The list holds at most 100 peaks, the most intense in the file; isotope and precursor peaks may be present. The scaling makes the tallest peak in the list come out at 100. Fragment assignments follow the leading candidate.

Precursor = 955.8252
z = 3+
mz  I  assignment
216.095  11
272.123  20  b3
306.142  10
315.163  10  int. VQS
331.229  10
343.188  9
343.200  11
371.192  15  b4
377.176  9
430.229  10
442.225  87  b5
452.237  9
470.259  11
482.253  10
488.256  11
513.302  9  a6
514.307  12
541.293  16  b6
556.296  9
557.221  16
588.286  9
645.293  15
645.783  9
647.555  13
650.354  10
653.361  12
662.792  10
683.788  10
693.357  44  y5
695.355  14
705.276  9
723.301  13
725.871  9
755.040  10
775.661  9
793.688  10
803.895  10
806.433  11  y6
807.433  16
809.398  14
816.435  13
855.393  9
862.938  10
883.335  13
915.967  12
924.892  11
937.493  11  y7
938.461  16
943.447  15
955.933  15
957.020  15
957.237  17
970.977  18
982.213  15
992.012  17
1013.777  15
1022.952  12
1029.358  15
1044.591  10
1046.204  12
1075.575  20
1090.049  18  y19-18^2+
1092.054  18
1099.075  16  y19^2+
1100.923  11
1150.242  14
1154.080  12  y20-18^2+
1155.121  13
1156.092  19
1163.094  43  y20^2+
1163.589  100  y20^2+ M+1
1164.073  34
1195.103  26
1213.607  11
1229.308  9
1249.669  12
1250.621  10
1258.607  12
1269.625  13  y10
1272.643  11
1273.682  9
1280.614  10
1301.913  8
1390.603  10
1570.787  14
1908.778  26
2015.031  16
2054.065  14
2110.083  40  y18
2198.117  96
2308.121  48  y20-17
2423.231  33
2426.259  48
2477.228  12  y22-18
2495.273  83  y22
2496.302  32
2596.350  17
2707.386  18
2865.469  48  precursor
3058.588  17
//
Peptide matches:
1. AAEVAVQSGATFITHLFNAMLPFHHR	fairly high
PTMs: none
Monoisotopic mass: 2864.4544 Da
Mass error: -0.2 ppm
Share of listed intensity explained: 36%
Bond coverage: 10 of 25

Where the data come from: Sample organism: Mus musculus. The sample: material: sperm from caudal epididymis; time: 8 weeks old; multiplexed genotypes: Tmem232 knockout and wild type. Proteins were digested with trypsin. What were the spectra measured on? timsTOF Pro. Where isotope peaks gave a fragment's charge, it was converted to its singly charged m/z.